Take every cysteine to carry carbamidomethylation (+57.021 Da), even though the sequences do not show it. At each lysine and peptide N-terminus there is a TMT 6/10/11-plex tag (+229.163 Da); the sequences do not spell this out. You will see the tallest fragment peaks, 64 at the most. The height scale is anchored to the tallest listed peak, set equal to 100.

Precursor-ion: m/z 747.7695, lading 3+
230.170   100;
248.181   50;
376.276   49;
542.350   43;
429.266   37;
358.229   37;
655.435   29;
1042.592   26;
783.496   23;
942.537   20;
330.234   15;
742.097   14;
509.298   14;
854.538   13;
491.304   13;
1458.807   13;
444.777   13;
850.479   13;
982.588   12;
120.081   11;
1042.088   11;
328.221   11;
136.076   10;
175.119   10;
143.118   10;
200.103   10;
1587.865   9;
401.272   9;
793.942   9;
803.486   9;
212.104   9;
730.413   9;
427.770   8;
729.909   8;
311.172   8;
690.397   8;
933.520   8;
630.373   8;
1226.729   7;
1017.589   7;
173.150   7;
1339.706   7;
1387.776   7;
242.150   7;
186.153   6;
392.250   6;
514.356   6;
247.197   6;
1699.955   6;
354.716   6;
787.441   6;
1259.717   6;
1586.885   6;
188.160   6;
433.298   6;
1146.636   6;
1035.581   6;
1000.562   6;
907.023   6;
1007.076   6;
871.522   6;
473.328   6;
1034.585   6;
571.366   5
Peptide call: QALLQAQLEEQLRDK (near certain, 99%)
Mods: only the fixed ones
Calculated mass: 2240.2894 Da
Precursor error: -1.2 ppm
Bonds covered: 12 of 14
Protein match: Rootletin (CROCC, Q5TZA2)
Protein's organism: Homo sapiens
Measured neutral mass: 2240.287 Da
Stretches of unproven order: Q11-R13
Labelled peaks: 230.17 (intact tag), 376.28 (y1), 542.35 (b3), 429.27 (b2), 358.23 (b1), 655.44 (b4), 783.50 (b5), 942.54 (y14(2+)), 330.23 (a1), 742.10 (p-NH3(3+)), 509.30 (y6(2+)), 854.54 (b6), 491.30 (y2), 1458.81 (y10), 444.78 (y5(2+)), 850.48 (y12(2+)), 982.59 (b7), 200.10 (int(QA)), 401.27 (a2), 793.94 (y11(2+)), 730.41 (y10(2+) 13C), 729.91 (y10(2+)), 933.52 (b14(2+)), 1017.59 (y6), 1387.78 (y9), 242.15 (int(LQ)), 514.36 (a3), 1699.96 (y12), 1259.72 (y8), 1586.89 (y11), 1146.64 (y7), 1000.56 (y6-NH3), 907.02 (y13(2+)), 871.52 (y5-NH3)

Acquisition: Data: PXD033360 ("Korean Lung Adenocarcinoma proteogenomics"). Species: Homo sapiens. Sample conditions: material: lung tissue; clinical group: never-smoker lung adenocarcinoma without EGFR or ALK alteration; extract: tryptic peptides, high-pH reversed-phase fraction, global proteome; fraction: 24. Proteins were digested with trypsin. Run on Q Exactive, fragmented with HCD.